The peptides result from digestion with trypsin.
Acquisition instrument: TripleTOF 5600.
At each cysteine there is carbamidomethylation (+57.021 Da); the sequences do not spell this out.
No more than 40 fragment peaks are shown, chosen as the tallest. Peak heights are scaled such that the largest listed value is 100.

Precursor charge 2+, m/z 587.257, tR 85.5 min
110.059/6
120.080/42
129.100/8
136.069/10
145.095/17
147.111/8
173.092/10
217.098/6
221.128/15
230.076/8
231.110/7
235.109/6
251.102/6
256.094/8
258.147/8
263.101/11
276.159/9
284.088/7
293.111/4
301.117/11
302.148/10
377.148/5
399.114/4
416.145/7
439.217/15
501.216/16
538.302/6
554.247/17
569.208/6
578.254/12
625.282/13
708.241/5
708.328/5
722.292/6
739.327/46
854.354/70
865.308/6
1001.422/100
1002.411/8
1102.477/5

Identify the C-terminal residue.
Lysine, K.

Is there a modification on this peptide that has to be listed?
No.

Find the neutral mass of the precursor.
The expression (m/z − 1.00728) × 2 evaluates to 1172.499 Da.

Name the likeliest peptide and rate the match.
ATFDNADYEK [almost certain]

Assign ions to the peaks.
y8 = 1001.42; y7 = 854.35; y6 = 739.33; Imm-F = 120.08; a2 = 145.10; y4 = 554.25; y8++ = 501.22; y3 = 439.22; y5 = 625.28; precursor-H2O++ = 578.25; FD internal = 263.10; DNA internal = 301.12; b3-H2O = 302.15; b2 = 173.09; y2 = 276.16; y2-H2O = 258.15; y1 = 147.11; DN internal = 230.08; DNAD internal = 416.15; FD-CO internal = 235.11; y6-NH3 = 722.29; FDN internal = 377.15; y9 = 1102.48; YE internal = 293.11

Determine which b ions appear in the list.
b2.